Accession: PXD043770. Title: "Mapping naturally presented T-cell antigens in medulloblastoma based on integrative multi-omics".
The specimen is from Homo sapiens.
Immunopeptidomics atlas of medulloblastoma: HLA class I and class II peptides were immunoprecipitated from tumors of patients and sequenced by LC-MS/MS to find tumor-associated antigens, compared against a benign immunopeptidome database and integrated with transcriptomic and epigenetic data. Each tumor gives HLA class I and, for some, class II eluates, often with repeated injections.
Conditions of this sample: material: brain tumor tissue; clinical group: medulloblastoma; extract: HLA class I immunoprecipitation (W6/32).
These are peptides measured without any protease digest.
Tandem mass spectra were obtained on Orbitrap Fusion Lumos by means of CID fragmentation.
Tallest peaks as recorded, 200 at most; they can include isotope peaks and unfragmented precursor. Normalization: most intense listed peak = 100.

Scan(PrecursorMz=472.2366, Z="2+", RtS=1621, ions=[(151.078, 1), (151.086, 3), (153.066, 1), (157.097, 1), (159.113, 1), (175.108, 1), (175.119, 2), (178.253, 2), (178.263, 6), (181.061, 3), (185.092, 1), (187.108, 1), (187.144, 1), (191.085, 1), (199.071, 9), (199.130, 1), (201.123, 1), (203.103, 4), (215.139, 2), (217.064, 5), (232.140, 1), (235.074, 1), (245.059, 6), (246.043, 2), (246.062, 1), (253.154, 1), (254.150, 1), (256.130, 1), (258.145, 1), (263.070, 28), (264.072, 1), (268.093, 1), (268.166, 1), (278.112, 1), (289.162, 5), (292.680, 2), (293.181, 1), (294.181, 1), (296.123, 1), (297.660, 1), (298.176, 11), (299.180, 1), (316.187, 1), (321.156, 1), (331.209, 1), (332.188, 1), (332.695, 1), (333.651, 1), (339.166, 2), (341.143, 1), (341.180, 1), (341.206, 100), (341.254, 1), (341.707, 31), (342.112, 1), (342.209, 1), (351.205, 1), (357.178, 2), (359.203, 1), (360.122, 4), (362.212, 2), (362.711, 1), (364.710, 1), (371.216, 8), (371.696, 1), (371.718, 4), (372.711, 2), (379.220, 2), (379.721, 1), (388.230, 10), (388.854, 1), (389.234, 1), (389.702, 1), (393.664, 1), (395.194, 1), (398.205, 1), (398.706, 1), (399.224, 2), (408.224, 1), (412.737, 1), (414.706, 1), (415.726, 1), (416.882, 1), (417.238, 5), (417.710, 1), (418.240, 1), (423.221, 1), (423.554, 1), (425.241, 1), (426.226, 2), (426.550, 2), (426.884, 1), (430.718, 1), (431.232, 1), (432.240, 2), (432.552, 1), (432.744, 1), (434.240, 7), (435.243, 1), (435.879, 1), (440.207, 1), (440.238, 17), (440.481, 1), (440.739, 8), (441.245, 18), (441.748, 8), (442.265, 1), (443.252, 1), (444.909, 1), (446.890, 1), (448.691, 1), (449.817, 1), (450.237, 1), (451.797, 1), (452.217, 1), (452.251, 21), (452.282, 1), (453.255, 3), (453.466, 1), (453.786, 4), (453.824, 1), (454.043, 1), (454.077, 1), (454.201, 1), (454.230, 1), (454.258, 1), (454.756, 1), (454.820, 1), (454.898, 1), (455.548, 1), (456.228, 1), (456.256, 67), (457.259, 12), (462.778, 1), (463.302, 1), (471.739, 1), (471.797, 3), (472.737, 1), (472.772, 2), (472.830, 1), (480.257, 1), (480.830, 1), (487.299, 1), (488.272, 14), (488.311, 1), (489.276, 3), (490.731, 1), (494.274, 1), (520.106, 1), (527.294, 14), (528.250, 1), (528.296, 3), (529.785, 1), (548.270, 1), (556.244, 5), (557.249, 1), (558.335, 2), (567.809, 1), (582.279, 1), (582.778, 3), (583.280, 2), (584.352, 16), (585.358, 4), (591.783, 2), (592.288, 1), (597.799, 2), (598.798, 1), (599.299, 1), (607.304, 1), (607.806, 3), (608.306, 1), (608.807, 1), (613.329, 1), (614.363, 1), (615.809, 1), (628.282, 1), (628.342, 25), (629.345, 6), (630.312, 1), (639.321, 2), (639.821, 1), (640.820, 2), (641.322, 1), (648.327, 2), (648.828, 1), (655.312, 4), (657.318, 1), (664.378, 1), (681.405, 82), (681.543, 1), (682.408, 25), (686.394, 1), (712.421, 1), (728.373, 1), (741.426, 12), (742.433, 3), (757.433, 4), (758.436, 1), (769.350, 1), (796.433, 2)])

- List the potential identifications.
  M(ox)DPPVVNR
Posterior probability: 99%
Other contenders: none found

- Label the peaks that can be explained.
  341.206  y6^2+
681.405  y6
341.707  y6^2+ M+1
263.070  b2
682.408  y6 M+1
440.238  parent-64^2+
584.352  y5
388.230  y3
199.071  b2-64
440.739  parent-64^2+ M+1
245.059  b2-18
289.162  y2
556.244  b5
360.122  b3
585.358  y5 M+1
655.312  b6
292.680  y5^2+
175.119  y1
796.433  y7
342.112  b3-18
557.249  b5 M+1
389.234  y3 M+1
487.299  y4
264.072  b2 M+1
528.250  a5
332.695  y6-17^2+
293.181  y5^2+ M+1
664.378  y6-17
246.062  b2-18 M+1
294.181  int(PPV)
769.350  b7
342.209  y6^2+ M+2
235.074  a2
296.123  b3-64